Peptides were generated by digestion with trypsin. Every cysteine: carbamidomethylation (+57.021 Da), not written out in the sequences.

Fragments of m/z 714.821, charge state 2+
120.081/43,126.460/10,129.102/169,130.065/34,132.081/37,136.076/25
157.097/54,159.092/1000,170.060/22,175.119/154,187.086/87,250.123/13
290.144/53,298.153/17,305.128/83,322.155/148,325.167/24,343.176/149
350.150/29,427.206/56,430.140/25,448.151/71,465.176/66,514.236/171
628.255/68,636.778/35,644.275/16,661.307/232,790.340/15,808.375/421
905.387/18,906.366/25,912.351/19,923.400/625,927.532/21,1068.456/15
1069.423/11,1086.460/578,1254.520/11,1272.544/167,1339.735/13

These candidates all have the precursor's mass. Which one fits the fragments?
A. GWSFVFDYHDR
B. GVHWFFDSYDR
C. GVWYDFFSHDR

C, sequence GVWYDFFSHDR. Matched fragment ions of the b and y series: 4 for A, 6 for B and 13 for C.

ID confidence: 99%
Peaks accounted for: 159.092 (imm W), 923.400 (y7), 1086.460 (y8), 808.375 (y6), 661.307 (y5), 514.236 (y4), 129.102 (a2), 1272.544 (y9), 175.119 (y1), 343.176 (b3), 322.155 (y5-H2O²⁺), 628.255 (y9-NH3²⁺), 465.176 (int. WYD), 427.206 (y3), 157.097 (b2), 290.144 (y2), 120.081 (imm F), 636.778 (y9²⁺), 350.150 (int. WY), 136.076 (imm Y), 906.366 (y7-NH3), 325.167 (b3-H2O), 905.387 (y7-H2O), 644.275 (y5-NH3), 1068.456 (y8-H2O), 1254.520 (b10)